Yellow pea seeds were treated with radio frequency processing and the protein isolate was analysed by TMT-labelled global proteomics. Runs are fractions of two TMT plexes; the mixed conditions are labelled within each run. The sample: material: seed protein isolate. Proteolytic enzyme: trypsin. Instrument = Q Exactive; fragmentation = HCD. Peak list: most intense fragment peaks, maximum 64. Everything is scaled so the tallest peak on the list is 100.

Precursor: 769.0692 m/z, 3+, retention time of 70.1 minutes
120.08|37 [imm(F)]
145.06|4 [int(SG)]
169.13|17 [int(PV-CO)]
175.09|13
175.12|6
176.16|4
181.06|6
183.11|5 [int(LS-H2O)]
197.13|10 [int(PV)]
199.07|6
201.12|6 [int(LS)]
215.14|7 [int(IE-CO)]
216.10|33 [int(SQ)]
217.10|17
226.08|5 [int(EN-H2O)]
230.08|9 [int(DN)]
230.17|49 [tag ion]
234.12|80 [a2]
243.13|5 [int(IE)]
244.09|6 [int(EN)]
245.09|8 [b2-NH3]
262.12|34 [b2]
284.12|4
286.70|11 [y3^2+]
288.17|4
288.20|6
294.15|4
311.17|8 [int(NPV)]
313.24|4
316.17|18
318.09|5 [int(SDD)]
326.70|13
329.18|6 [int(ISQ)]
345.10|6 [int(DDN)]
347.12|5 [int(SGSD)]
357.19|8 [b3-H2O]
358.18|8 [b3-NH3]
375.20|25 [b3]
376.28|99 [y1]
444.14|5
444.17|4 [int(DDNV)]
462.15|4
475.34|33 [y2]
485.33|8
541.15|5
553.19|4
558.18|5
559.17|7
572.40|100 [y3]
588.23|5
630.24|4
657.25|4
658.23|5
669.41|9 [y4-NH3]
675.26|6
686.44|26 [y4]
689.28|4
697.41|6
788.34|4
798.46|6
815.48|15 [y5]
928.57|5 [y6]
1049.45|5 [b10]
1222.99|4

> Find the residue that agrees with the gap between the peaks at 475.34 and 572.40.
Gap 97.06: proline (P), residue mass 97.05.

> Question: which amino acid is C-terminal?
It is lysine (K).

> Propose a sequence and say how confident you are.
* NFLSGSDDNVISQIENPVK(+229.16) - very high, 99%

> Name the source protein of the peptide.
Convicilin (CVCA, P13915, Pisum sativum), residues 503 to 521; it is shared, with other genes numbering 2.